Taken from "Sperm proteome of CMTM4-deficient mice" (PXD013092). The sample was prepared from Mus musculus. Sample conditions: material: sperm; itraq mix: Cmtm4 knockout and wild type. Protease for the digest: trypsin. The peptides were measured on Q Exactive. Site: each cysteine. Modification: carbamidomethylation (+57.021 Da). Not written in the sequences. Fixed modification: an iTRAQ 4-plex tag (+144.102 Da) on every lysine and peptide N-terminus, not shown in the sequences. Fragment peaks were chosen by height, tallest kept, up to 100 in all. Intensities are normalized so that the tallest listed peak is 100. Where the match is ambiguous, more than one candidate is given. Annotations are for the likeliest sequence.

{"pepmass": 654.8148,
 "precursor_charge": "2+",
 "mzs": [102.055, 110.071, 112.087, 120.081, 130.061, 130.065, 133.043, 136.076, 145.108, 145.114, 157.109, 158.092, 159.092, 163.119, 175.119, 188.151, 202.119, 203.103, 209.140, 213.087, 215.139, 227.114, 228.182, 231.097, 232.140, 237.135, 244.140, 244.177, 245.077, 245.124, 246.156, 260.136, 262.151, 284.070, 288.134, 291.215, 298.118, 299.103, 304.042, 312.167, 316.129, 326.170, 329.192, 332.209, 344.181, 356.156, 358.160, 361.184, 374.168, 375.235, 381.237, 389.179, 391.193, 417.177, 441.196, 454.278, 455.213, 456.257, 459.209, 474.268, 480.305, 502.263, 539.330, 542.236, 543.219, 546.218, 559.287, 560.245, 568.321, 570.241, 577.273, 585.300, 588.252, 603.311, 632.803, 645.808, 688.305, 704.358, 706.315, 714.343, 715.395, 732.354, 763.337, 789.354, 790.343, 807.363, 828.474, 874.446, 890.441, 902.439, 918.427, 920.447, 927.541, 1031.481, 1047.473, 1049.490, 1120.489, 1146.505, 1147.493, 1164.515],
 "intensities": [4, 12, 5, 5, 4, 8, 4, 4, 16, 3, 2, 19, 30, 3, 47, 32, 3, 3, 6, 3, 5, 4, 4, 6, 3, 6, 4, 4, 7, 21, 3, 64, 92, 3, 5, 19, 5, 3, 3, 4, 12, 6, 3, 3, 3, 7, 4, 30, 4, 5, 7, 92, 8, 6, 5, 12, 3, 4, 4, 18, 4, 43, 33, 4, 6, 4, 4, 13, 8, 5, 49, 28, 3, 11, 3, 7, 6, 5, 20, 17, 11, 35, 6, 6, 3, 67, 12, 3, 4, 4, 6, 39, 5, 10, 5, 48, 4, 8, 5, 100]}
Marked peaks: 175.119 is y1, 262.151 is y2, 391.193 is y3, 577.273 is y4, 706.315 is y5, 807.363 is y6, 920.447 is y7, 1049.490 is y8, 260.136 is b1, 389.179 is b2, 502.263 is b3, 603.311 is b4, 732.354 is b5, 918.427 is b6, 1047.473 is b7, 157.109 is y1-H2O, 158.092 is y1-NH3, 244.140 is y2-H2O, 245.124 is y2-NH3, 374.168 is y3-NH3, 560.245 is y4-NH3, 688.305 is y5-H2O, 789.354 is y6-H2O, 790.343 is y6-NH3, 902.439 is y7-H2O, 1031.481 is y8-H2O, 585.300 is b4-H2O, 714.343 is b5-H2O, 232.140 is a1, 361.184 is a2, 474.268 is a3, 704.358 is a5, 890.441 is a6, 645.808 is precursor-H2O²⁺, 203.103 is internal TE-CO, 213.087 is internal TE-H2O, 215.139 is internal IT, 231.097 is internal TE, 288.134 is internal EW-CO, 298.118 is internal EW-H2O, 316.129 is internal EW, 326.170 is internal EIT-H2O, 344.181 is internal EIT, 417.177 is internal TEW, 546.218 is internal TEWE, 102.055 is Imm-E, 112.087 is Imm-R-NH3, 159.092 is Imm-W, 145.108 is cleaved tag
Candidate: DEITEWESR (firm)
Formula: C53[13C]3H85N14[15N]O21; Monoisotopic mass: 1307.6115 Da; Error: +2.7 ppm; Intensity explained: 69%; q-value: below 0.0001; Source protein: Sorting nexin-1 (Snx1, Q9WV80); Protein's organism: Mus musculus; Neutral mass: 1307.615 Da